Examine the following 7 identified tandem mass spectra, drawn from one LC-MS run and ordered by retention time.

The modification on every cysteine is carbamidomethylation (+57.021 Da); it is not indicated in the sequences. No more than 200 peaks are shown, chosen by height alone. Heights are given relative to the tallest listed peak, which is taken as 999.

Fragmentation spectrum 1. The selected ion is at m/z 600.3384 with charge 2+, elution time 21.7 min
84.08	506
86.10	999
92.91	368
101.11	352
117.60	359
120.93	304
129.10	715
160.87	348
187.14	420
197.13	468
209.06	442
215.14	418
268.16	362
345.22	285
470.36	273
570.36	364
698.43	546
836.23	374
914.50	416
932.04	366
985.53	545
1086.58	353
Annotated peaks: 86.10 (immonium L/I), 129.10 (y1-H2O), 698.43 (y7), 985.53 (y10), 84.08 (immonium K-NH3), 197.13 (b2-H2O), 187.14 (a2), 215.14 (b2), 914.50 (y9), 570.36 (y5), 268.16 (b3-H2O), 1086.58 (y11), 101.11 (immonium K)
Rank 1: ITASEGAGRLPK
Match confidence: fairly confident
Error: -3.9 ppm
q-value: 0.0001
Measured neutral mass: 1198.662 Da

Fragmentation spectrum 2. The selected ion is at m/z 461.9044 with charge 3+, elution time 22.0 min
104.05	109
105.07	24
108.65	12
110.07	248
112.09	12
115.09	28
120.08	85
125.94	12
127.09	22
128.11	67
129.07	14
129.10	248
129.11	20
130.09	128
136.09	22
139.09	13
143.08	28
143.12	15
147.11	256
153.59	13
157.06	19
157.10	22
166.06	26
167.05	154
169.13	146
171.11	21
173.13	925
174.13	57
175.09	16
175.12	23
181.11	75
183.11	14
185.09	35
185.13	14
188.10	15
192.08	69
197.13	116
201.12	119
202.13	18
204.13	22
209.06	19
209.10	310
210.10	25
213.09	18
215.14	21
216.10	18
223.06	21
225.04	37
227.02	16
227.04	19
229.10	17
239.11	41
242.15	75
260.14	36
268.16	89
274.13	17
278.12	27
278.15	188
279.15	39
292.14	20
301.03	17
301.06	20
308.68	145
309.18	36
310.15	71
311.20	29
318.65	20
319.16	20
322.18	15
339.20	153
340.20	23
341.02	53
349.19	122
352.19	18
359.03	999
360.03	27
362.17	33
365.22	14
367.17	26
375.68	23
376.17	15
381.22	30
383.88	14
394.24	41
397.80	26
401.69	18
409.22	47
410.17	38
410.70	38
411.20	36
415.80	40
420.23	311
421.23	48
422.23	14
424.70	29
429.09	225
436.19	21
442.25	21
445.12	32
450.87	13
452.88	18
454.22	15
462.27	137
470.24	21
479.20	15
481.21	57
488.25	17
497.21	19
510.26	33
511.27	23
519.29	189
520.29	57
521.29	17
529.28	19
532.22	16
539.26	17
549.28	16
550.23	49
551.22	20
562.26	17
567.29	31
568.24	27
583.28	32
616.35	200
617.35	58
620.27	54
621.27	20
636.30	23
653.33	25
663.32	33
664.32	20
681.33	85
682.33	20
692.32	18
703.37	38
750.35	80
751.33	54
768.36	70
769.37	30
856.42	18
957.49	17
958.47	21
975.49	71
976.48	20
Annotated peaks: 173.13 (a2), 420.23 (y4), 209.10 (int AH), 147.11 (y1), 110.07 (immonium H), 129.10 (y1-H2O), 616.35 (y6), 519.29 (y5), 278.15 (y2), 339.20 (int PVAA), 169.13 (int PV-CO), 308.68 (y6 2+), 130.09 (y1-NH3), 349.19 (y3), 201.12 (b2), 197.13 (int PV), 104.05 (immonium M), 268.16 (int PVA), 681.33 (b7), 750.35 (b8-H2O), 242.15 (int VAA), 181.11 (int AH-CO), 310.15 (int AHT), 975.49 (y10), 768.36 (b8), 617.35 (y6 isotope), 174.13 (a2 isotope), 520.29 (y5 isotope), 751.33 (b8-NH3), 421.23 (y4 isotope), 409.22 (b4), 239.11 (int HT), 279.15 (y2 isotope), 410.17 (int HTGN), 309.18 (y6 2+ isotope), 260.14 (y2-H2O), 185.09 (int SP), 510.26 (b5), 663.32 (b7-H2O), 583.28 (y12-H2O 2+), 567.29 (b6), 769.37 (b8 isotope), 381.22 (a4), 424.70 (b9-NH3 2+), 115.09 (int AA-CO), 143.08 (int AA), 367.17 (int AHTG), 653.33 (a7), 210.10 (int AH isotope), 375.68 (b8-H2O 2+), 340.20 (int PVAA isotope), 511.27 (b5 isotope), 157.10 (int SP-CO), 171.11 (int VA), 958.47 (y10-NH3), 470.24 (int PVAAM), 292.14 (int AHT-H2O), 682.33 (b7 isotope), 202.13 (b2 isotope), 352.19 (y7 2+), 856.42 (y9-H2O), 488.25 (y10 2+), 549.28 (b6-H2O), 322.18 (int IAH), 376.17 (b8-NH3 2+), 143.12 (int VA-CO), 422.23 (y4 2nd isotope), 183.11 (b2-H2O), 185.13 (int IA)
Rank 1: SIAHTGNSPVAAMK
Match confidence: confident
Error: -4.5 ppm
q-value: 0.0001
Measured neutral mass: 1382.691 Da

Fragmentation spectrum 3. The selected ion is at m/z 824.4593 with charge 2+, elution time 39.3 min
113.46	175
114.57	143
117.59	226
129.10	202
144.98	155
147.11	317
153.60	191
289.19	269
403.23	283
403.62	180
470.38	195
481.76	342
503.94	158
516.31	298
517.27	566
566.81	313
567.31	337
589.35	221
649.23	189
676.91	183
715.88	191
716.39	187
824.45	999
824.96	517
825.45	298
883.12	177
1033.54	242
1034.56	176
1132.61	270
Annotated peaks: 517.27 (b10 2+), 481.76 (b9 2+), 567.31 (b11 2+ isotope), 147.11 (y1), 566.81 (b11 2+), 516.31 (y5), 403.23 (y4), 1132.61 (b11), 289.19 (y3), 1033.54 (b10), 129.10 (y1-H2O), 715.88 (b14 2+), 716.39 (b14 2+ isotope)
Rank 1: SPARPVEPQAVLNAAK
Match confidence: fairly confident
Error: -3.9 ppm
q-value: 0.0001
Measured neutral mass: 1646.904 Da

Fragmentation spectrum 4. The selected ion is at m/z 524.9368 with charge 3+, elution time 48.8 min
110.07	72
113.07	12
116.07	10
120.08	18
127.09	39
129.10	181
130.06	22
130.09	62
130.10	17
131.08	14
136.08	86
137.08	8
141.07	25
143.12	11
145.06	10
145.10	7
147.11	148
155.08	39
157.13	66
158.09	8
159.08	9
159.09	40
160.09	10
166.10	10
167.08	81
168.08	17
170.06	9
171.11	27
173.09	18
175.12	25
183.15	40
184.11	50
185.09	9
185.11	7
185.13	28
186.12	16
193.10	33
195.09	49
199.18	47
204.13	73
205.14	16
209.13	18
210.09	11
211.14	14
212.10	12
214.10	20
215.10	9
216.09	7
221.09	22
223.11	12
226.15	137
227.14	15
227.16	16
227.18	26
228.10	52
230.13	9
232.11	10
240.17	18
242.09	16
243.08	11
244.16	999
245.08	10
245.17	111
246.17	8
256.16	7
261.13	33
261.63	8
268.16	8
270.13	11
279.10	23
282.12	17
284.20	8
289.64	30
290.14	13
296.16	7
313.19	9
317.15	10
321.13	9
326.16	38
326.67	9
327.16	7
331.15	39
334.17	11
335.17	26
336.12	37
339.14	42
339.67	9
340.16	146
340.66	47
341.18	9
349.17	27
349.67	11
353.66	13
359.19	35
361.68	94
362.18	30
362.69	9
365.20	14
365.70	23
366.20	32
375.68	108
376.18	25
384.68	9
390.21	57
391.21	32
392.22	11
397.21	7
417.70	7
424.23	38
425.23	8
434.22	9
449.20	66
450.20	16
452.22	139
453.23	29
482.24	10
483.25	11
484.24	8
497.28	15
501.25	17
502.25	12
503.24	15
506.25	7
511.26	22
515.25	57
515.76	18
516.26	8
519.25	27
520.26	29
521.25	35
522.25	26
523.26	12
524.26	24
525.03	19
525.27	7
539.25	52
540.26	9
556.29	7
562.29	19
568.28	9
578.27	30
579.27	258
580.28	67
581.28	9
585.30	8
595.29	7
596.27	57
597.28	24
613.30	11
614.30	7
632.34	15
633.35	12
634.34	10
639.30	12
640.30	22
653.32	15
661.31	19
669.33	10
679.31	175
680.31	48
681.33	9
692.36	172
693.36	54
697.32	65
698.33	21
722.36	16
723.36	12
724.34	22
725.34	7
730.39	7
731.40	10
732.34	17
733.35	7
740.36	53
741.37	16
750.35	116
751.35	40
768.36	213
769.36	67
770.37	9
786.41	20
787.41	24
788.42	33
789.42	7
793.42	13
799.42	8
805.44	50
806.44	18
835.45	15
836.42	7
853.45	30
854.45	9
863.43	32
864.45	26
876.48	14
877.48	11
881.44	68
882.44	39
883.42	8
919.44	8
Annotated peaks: 244.16 (y2), 579.27 (y5), 768.36 (b9), 129.10 (y1-H2O), 679.31 (b8-H2O), 692.36 (y6), 147.11 (y1), 340.16 (b8-H2O 2+), 452.22 (b5), 226.15 (y2-H2O), 750.35 (b9-H2O), 245.17 (y2 isotope), 375.68 (b9-H2O 2+), 136.08 (immonium Y), 110.07 (immonium H), 881.44 (b10), 769.36 (b9 isotope), 580.28 (y5 isotope), 449.20 (int LGYD), 157.13 (int AI-CO), 697.32 (b8), 130.09 (y1-NH3), 596.27 (b7), 693.36 (y6 isotope), 740.36 (a9), 539.25 (b6), 805.44 (y7), 195.09 (b2), 680.31 (b8-H2O isotope), 340.66 (b8-H2O 2+ isotope), 199.18 (int IL-CO), 339.14 (b4), 751.35 (b9-H2O isotope), 155.08 (int TA-H2O), 882.44 (b10 isotope), 424.23 (a5), 336.12 (int GYD), 359.19 (y3), 193.10 (int GY-CO), 261.13 (b6-H2O 2+), 788.42 (y7-NH3), 863.43 (b10-H2O), 578.27 (b7-H2O), 289.64 (b7-H2O 2+), 853.45 (a10), 453.23 (b5 isotope), 185.13 (int AI), 349.17 (b8 2+), 171.11 (int GL), 227.18 (int IL), 141.07 (int GT-H2O), 376.18 (b9-H2O 2+ isotope), 597.28 (b7 isotope), 279.10 (int YD), 221.09 (int GY), 511.26 (a6), 698.33 (b8 isotope), 806.44 (y7 isotope), 173.09 (int TA), 130.10 (y1-H2O isotope), 282.12 (b3), 741.37 (a9 isotope), 450.20 (int LGYD isotope), 227.16 (y2-H2O isotope), 227.14 (y2-NH3), 131.08 (int GT-CO), 876.48 (y8), 290.14 (b7-H2O 2+ isotope), 349.67 (b8 2+ isotope), 143.12 (int GL-CO), 334.17 (int LGY), 270.13 (b6 2+), 145.06 (int GS), 669.33 (a8), 321.13 (b4-H2O), 434.22 (b5-H2O), 384.68 (b9 2+), 540.26 (b6 isotope), 581.28 (y5 2nd isotope), 568.28 (a7), 770.37 (b9 2nd isotope), 854.45 (a10 isotope), 159.08 (int GT), 341.18 (y3-H2O), 425.23 (a5 isotope), 137.08 (immonium Y isotope), 246.17 (y2 2nd isotope), 261.63 (b6-H2O 2+ isotope), 284.20 (int ILG), 145.10 (int TA-CO), 789.42 (y7-NH3 isotope)
Rank 1: HGSGLSGTAILGYDPK
Match confidence: confident
Error: -3.7 ppm
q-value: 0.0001
Measured neutral mass: 1571.789 Da

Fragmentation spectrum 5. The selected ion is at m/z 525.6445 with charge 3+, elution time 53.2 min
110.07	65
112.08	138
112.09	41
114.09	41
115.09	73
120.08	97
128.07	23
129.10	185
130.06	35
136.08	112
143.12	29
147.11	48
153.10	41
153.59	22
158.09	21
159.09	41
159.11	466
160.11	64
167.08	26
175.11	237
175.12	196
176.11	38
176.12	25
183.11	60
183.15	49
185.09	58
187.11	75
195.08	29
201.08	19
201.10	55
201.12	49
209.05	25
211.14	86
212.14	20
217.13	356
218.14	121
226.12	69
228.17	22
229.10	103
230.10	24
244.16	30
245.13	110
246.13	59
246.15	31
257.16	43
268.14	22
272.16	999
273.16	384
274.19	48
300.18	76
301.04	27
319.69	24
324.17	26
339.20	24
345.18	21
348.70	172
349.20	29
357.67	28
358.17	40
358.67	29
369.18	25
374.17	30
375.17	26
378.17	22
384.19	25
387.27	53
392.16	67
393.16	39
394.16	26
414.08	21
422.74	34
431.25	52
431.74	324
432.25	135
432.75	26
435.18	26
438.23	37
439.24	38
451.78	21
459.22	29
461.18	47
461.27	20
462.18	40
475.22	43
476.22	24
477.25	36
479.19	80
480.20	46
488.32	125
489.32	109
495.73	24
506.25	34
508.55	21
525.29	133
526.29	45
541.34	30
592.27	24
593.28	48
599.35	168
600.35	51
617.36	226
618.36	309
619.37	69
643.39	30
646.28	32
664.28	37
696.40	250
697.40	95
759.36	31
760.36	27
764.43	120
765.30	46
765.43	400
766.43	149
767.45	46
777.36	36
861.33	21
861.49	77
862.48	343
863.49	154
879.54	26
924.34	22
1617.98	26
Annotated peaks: 696.40 (y6), 175.12 (y1), 348.70 (y6 2+), 599.35 (y5), 697.40 (y6 isotope), 211.14 (b2-NH3), 300.18 (y5 2+), 600.35 (y5 isotope), 274.19 (y2), 257.16 (y2-NH3), 112.09 (immonium R-NH3), 541.34 (b5), 349.20 (y6 2+ isotope), 879.54 (b8), 176.12 (y1 isotope), 319.69 (b6 2+), 228.17 (b2), 158.09 (y1-NH3), 212.14 (b2-NH3 isotope)
Rank 1: VKLAEPQLPPEVVR
Match confidence: fairly confident
Error: -4.8 ppm
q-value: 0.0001
Measured neutral mass: 1573.912 Da
Probably mixed in: SVPFETIVR (2+, m/z 524.29): 187.11 (b2), 387.27 (y3), 488.32 (y4), 617.36 (y5), 764.43 (y6), 861.49 (y7)

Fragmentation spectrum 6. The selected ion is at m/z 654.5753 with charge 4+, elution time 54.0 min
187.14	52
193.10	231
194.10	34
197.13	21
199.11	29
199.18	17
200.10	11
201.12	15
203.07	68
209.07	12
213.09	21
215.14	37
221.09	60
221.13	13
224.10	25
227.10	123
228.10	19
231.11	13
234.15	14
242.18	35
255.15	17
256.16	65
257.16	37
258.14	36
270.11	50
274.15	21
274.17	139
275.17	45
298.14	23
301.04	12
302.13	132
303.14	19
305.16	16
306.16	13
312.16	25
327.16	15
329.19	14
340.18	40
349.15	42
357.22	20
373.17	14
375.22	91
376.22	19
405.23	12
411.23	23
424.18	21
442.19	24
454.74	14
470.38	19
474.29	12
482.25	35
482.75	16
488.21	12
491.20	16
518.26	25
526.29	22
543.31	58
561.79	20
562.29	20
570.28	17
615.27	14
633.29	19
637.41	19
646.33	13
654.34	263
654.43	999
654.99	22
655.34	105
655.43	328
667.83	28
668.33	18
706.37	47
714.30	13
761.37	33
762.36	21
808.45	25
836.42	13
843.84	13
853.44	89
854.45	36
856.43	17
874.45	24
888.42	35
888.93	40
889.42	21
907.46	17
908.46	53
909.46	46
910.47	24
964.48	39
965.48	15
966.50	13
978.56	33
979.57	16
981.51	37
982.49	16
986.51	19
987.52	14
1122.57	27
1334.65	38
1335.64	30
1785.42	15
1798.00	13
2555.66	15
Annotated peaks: 302.13 (b3), 203.07 (b2), 270.11 (int PGD), 275.17 (y2), 888.93 (y16 2+ isotope), 340.18 (int PEI), 1334.65 (y11), 257.16 (y2-H2O), 258.14 (y2-NH3), 888.42 (y16 2+), 761.37 (y6), 1335.64 (y11 isotope), 667.83 (y11 2+), 1122.57 (y9), 518.26 (y4), 874.45 (y7), 442.19 (int PGDTA), 298.14 (int APE), 889.42 (y16 2+ 2nd isotope), 561.79 (y9 2+), 562.29 (y9 2+ isotope), 303.14 (b3 isotope), 633.29 (y5), 668.33 (y11 2+ isotope), 615.27 (y5-H2O), 373.17 (b4)
Rank 1: SDVAPEIKPGDTAPDFTLKDQDQK
Match confidence: fairly confident
Error: -1.6 ppm
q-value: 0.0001
Measured neutral mass: 2614.272 Da

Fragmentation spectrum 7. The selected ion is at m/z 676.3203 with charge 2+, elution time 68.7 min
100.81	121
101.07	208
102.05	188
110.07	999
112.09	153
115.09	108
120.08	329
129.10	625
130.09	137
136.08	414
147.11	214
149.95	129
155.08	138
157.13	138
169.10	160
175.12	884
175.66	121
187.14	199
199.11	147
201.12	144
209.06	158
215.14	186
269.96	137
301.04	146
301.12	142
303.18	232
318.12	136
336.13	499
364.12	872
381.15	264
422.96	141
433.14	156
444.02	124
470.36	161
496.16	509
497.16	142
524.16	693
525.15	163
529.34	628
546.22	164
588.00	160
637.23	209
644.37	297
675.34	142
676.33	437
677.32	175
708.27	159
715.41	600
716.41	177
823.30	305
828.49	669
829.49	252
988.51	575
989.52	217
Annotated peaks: 110.07 (immonium H), 175.12 (y1), 364.12 (b3), 524.16 (b4), 828.49 (y7), 529.34 (y4), 715.41 (y6), 988.51 (y8), 496.16 (a4), 336.13 (a3), 823.30 (b7), 644.37 (y5), 829.49 (y7 isotope), 303.18 (y2), 989.52 (y8 isotope), 637.23 (b5), 101.07 (immonium Q), 716.41 (y6 isotope), 525.15 (b4 isotope), 708.27 (b6), 209.06 (b2-H2O), 112.09 (immonium R-NH3), 497.16 (a4 isotope)
Rank 1: [Gln->pyro-Glu]-QDHCLADLLQR
Match confidence: confident
Error: -6.6 ppm
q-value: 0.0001
Measured neutral mass: 1350.626 Da

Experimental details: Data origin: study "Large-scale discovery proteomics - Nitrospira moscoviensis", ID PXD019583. This one is from Nitrospira moscoviensis. The sample: run type: fraction series; strain: M-1; genome: NZ_CP011801.1; material: cells; medium: NOB mineral salts medium with nitrite; setting: membrane bioreactor, steady state; extract: soluble protein fraction, high pH reversed-phase fractionated; fraction: high pH fraction 4. Peptides were generated by digestion with trypsin. The mass spectrometer was Q Exactive.